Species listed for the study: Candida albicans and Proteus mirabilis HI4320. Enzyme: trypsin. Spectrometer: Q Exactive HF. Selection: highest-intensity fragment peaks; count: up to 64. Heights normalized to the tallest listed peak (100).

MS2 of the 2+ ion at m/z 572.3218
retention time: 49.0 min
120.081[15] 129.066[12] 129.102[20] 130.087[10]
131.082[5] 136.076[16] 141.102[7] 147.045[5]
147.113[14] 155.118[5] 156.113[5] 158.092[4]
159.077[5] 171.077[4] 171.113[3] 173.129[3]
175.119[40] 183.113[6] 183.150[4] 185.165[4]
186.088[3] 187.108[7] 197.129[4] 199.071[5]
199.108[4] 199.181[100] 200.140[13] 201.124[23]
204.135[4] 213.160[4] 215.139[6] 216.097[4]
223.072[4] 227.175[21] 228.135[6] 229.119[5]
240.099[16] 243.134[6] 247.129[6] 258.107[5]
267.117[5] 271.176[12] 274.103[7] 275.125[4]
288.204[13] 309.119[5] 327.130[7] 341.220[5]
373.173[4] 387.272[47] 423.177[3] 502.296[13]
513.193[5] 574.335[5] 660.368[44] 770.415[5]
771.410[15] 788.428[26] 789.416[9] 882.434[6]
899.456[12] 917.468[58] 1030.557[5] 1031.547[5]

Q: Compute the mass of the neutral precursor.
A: Multiplying (m/z − 1.00728) by 2 gives a neutral mass of 1142.629 Da.

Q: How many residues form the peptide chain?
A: 10 residues long.

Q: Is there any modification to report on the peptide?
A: Negative.

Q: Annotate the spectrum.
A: {"y1": 175.119, "y2": 288.204, "y3": 387.272, "y4": 502.296, "y6": 660.368, "y7": 788.428, "y8": 917.468, "y9": 1030.557, "b2": 227.175, "y1-NH3": 158.092, "y2-NH3": 271.176, "y7-H2O": 770.415, "y8-H2O": 899.456, "a2": 199.181, "internal SA-CO": 131.082, "internal SA": 159.077, "internal VL-CO": 185.165, "internal VL": 213.160, "internal IE-CO": 215.139, "internal QS": 216.097, "internal EQ-H2O": 240.099, "internal IE": 243.134, "internal EQ": 258.107, "internal SAD": 274.103, "internal SADV": 373.173}

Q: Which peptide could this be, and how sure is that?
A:
- LIEQSADVLR: 0.99

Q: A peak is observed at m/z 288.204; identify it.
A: The peak at m/z 288.204 is the ion y2, which here means the last 2 residues (LR), charge 1+.